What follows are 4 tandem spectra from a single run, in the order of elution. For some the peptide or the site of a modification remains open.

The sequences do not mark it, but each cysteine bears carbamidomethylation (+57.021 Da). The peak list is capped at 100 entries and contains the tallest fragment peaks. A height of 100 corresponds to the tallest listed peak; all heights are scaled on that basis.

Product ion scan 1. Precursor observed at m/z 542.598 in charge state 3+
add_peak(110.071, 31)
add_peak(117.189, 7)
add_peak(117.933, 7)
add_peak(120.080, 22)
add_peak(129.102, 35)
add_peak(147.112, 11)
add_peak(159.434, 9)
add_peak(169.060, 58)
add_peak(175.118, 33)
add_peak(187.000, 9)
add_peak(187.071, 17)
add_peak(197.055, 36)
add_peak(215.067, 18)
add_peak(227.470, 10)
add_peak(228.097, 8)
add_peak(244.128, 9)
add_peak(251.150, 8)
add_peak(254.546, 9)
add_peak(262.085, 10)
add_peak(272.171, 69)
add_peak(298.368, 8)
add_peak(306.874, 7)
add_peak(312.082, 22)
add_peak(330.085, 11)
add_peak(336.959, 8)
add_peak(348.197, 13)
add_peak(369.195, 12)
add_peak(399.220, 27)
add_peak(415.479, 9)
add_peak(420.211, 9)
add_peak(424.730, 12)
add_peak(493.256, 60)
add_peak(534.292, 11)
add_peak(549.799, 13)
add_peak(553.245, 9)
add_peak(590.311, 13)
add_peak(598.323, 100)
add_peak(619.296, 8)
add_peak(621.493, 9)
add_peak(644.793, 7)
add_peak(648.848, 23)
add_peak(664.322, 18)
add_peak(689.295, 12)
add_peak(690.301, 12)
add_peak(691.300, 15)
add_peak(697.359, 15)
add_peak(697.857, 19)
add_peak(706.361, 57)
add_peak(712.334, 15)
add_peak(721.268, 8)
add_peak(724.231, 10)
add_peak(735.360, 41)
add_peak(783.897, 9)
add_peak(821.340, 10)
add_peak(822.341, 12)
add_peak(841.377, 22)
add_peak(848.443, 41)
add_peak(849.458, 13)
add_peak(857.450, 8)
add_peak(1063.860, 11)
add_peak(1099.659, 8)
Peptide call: (ac)-GDDTPLHLAASHGHR, firm, 99%
Monoisotopic mass: 1624.7706 Da
Species: Homo sapiens
Neutral mass: 1624.772 Da
Peak identities:
598.323  y11++
493.256  y9++
706.361  y13++
848.443  y8
735.360  y7
197.055  b2-H2O
175.118  y1
110.071  imm(H)
648.848  y12++
312.082  b3-H2O
697.857  y13-NH3++
664.322  y6
215.067  b2
187.071  a2
697.359  y13-H2O++
549.799  y10++
369.195  y3
424.730  y8++
251.150  internal LH

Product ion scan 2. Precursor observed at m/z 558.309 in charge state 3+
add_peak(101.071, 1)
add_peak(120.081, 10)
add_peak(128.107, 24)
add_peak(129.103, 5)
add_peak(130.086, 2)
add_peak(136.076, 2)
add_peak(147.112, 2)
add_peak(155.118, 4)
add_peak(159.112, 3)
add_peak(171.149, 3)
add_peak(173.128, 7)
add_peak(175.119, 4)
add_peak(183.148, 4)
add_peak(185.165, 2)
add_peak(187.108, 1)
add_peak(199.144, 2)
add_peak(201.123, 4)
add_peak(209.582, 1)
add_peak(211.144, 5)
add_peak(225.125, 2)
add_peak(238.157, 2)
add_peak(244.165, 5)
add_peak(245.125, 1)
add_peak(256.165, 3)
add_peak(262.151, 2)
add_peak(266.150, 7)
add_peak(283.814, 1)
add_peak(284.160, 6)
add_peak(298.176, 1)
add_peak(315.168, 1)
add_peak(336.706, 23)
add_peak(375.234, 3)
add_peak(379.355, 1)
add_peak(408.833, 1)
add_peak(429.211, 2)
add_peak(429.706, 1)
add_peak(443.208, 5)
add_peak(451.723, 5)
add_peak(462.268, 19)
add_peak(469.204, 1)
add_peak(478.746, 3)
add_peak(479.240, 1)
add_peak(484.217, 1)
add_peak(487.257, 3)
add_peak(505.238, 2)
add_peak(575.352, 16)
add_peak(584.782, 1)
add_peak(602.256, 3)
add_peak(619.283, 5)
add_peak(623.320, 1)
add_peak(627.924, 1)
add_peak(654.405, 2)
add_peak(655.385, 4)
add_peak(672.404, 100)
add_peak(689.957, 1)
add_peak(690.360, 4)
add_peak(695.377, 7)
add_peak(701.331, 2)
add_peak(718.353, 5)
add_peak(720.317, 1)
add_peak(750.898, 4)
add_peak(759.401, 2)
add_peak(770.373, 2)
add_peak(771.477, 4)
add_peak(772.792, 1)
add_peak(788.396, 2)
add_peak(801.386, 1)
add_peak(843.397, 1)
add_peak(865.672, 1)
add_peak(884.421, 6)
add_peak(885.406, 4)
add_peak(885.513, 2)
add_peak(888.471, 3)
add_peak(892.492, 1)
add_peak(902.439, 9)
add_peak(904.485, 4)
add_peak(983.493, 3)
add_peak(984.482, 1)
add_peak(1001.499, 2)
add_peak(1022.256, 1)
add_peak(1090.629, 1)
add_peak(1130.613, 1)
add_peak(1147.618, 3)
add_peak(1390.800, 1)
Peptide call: (ac)-LQGGKDFNVPLSISR, firm, 99%
Monoisotopic mass: 1671.8944 Da
Species: Homo sapiens
Neutral mass: 1671.905 Da
Peak identities:
672.404  y6
128.107  a1
336.706  y6++
462.268  y4
575.352  y5
120.081  imm(F)
902.439  b8
695.377  y13++
173.128  internal LS-CO
266.150  b2-H2O
284.160  b2
884.421  b8-H2O
443.208  b8-NH3++
451.723  b8++
211.144  internal PL
175.119  y1
183.148  internal PL-CO
885.406  b8-NH3
750.898  y14-NH3++
201.123  internal LS
771.477  y7
655.385  y6-NH3
375.234  y3
983.493  b9-H2O
256.165  a2
1147.618  y10
885.513  y8
1001.499  b9
505.238  internal KDFN
759.401  y14++
262.151  y2
788.396  b7
298.176  internal PLS
984.482  b9-NH3
623.320  b6-H2O
245.125  y2-NH3
101.071  imm(Q)

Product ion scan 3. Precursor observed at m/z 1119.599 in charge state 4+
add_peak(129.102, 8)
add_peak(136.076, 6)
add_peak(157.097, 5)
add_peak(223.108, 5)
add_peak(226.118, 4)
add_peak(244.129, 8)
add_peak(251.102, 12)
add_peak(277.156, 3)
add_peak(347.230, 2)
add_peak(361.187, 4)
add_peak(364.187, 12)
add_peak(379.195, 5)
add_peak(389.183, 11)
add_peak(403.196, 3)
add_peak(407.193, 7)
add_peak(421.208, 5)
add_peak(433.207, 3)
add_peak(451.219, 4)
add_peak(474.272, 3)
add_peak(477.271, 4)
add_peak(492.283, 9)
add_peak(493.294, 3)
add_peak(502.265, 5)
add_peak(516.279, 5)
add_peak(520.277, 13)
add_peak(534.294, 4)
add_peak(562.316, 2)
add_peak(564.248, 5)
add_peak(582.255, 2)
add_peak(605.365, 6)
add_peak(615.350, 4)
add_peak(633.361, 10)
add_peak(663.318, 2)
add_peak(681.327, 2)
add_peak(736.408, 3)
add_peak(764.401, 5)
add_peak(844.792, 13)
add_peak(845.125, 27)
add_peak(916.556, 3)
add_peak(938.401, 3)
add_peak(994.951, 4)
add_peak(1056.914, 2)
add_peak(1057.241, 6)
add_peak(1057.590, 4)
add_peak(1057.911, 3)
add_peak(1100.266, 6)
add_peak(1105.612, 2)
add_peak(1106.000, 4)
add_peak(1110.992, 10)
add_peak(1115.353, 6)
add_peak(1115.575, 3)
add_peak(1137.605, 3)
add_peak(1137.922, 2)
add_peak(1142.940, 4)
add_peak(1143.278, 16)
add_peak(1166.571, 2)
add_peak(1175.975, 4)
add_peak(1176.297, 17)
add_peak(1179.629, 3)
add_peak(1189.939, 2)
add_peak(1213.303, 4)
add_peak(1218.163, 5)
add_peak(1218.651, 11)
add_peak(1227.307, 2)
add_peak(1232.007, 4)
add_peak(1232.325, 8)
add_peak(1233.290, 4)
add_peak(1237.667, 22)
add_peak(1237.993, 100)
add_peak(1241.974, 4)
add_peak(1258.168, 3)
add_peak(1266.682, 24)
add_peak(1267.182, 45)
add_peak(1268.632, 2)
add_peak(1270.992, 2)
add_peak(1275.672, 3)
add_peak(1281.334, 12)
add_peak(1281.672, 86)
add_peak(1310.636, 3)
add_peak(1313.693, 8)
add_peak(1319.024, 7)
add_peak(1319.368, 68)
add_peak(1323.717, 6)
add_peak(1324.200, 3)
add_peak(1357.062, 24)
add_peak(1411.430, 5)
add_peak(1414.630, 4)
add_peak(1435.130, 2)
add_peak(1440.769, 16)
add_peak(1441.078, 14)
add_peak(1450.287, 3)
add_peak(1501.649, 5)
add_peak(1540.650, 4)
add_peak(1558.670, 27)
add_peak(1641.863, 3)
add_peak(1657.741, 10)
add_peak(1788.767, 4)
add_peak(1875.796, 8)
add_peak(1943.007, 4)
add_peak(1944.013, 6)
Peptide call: GVSYLLMGQVEENRGPVLPPESFVVLHRPN(deam)QDQILTNLSK, speculative, 35%; else GVSYLLMGQVEENRGPVLPPESFVVLHRPNQ(deam)DQILTNLSK, speculative, 25%; else GVSYLLMGQVEENRGPVLPPESFVVLHRPNQDQILTNLSK selected as M+1, speculative, 20%; else GVSYLLMGQVEENRGPVLPPESFVVLHRPNQDQ(deam)ILTNLSK, speculative, 10%
Species: Homo sapiens
Neutral mass: 4474.367 Da
Peak identities (first sequence):
1237.993  y33+++
1281.672  y34+++
1319.368  y35+++
1267.182  y22++
845.125  y22+++
1357.062  y36+++
1176.297  y31+++
1143.278  y30+++
520.277  b5
364.187  internal SYL
251.102  internal SY
389.183  b4-H2O
1218.651  y21++
633.361  b6
492.283  a5
244.129  b3
129.102  a2
407.193  b4
1057.241  y28+++
136.076  imm(Y)
1944.013  b18 isotope
605.365  a6
1100.266  y29+++
1323.717  y23++
1115.353  prec-NH3++++
157.097  b2
223.108  internal SY-CO
764.401  b7
1411.430  y37+++
502.265  b5-H2O
1943.007  b18
477.271  internal SYLL
226.118  b3-H2O
615.350  b6-H2O
1258.168  y22-H2O++
1450.287  y26++
277.156  internal YL
916.556  y8
736.408  a7
562.316  y5
1105.612  y19++
347.230  y3

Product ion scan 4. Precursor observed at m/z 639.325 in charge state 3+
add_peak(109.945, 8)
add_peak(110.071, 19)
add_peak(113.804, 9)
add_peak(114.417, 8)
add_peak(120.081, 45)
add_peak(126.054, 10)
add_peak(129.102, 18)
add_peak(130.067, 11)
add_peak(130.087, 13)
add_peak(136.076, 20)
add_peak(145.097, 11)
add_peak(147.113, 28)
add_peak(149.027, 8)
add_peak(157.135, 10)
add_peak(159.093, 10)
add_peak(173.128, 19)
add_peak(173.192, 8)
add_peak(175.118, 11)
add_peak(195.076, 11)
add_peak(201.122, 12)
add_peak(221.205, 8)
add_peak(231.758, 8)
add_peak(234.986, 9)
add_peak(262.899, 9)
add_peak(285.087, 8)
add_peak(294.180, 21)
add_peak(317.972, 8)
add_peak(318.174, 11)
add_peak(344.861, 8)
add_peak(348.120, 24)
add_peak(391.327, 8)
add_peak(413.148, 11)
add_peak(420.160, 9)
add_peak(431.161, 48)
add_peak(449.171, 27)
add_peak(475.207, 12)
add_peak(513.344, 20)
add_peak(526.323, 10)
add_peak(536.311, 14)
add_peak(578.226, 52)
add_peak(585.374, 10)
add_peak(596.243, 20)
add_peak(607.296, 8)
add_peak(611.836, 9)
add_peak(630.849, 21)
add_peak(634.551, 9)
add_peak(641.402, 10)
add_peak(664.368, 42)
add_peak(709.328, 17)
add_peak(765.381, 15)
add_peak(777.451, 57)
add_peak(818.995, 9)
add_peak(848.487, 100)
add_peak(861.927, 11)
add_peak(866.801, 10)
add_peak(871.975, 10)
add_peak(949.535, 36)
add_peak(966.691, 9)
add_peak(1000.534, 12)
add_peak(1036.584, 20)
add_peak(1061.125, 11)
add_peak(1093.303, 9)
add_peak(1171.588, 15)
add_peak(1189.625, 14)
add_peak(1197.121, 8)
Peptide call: (ac)-M(ox)ASTFIGNSTAIQELFK, firm, 99%
Monoisotopic mass: 1914.9397 Da
Species: Homo sapiens
Neutral mass: 1914.953 Da
Peak identities:
848.487  y7
777.451  y6
578.226  b5-H2O
431.161  b4-H2O
120.081  imm(F)
664.368  y5
949.535  y8
147.113  y1
449.171  b4
348.120  b3
294.180  y2
596.243  b5
1036.584  y9
129.102  y1-H2O
709.328  b6
1189.625  y11-H2O
536.311  y4
130.087  y1-NH3

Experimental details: The sample was prepared from Homo sapiens. Proteins were subjected to digestion with trypsin. Dissociation method: HCD.